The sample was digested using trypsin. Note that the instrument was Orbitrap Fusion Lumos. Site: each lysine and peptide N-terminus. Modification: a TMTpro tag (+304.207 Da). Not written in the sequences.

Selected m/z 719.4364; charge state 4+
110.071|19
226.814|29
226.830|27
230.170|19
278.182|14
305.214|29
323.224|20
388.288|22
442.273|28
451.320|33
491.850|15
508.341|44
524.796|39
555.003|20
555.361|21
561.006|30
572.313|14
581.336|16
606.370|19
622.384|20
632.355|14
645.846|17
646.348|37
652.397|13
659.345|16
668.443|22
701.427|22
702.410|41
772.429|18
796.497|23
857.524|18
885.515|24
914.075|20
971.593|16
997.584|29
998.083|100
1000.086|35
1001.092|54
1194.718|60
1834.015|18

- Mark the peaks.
  110.071  Imm-H
278.182  b2(2+)
305.214  intact tag
442.273  b1
524.796  b6(2+)
555.361  b2
561.006  b9(3+)
572.313  y5
581.336  b7(2+)
659.345  y6
668.443  b3
772.429  y7
796.497  b4
857.524  y13(2+)
885.515  y8
914.075  y14(2+)
971.593  y15(2+)
1194.718  y11

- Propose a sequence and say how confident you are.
  - HLLQHDLSKPLVLLSPQATR: very high

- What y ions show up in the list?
  y5, y6, y7, y8, y11, y13, y14 and y15.

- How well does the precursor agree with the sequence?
  We calculate m/z 719.4348, so the error is +2.2 ppm.